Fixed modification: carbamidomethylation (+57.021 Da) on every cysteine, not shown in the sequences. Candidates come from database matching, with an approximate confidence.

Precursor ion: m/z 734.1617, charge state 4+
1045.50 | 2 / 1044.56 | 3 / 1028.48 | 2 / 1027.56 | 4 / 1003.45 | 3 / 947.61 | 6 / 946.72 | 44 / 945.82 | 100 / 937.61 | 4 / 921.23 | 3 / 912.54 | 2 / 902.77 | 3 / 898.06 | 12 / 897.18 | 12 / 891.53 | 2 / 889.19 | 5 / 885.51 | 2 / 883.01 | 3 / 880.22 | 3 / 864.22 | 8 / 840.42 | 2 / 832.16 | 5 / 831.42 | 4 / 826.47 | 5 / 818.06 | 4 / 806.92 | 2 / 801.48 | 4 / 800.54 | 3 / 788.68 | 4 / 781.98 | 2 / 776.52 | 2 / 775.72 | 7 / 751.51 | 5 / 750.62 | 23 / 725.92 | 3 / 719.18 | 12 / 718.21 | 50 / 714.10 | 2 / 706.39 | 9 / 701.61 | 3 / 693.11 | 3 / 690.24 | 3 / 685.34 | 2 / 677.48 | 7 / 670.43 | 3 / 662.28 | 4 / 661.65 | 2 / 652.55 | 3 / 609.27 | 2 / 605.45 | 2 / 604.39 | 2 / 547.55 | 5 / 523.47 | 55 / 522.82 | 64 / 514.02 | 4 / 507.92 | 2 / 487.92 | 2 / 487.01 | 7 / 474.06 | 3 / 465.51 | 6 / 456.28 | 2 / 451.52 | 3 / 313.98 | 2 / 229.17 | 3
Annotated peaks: 229.17 y2; 522.82 b9^2; 706.39 y18-18^3 or y18-17^3; 718.21 y12^2; 750.62 b13^2; 800.54 b7; 806.92 b14^2; 897.18 y15^2; 937.61 y8; 945.82 y16^2; 1027.56 b9-17; 1028.48 b9-17 M+1; 1044.56 b9; 1045.50 b9 M+1
Putative peptide: SRIIRSSEDPNEDIVERNIRIIVPL (0.99)
Molecular formula: C126H217N39O41; Theoretical neutral mass: 2932.6094 Da; Precursor mass error: +2.8 ppm; Intensity explained: 49%; Backbone bonds with an ion: 7 of 24; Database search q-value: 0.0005; Protein match: Immunoglobulin J chain (JCHAIN, P01591); Order not shown by the fragments: S1-S7, E8-D9, N11-D13, V15-R17, N18-V23, P24-L25

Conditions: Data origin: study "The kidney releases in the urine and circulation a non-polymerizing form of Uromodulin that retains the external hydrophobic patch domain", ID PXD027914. Derived from Homo sapiens. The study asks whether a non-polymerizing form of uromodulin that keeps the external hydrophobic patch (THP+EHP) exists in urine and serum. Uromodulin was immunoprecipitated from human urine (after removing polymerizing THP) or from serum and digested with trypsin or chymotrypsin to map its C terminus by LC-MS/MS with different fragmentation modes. Sample details: method: Orbitrap Fusion Lumos, chymotrypsin digest, CID. The sample was digested using chymotrypsin. Precursors were fragmented using CID. The fragment scans are low resolution (about ±0.5 m/z).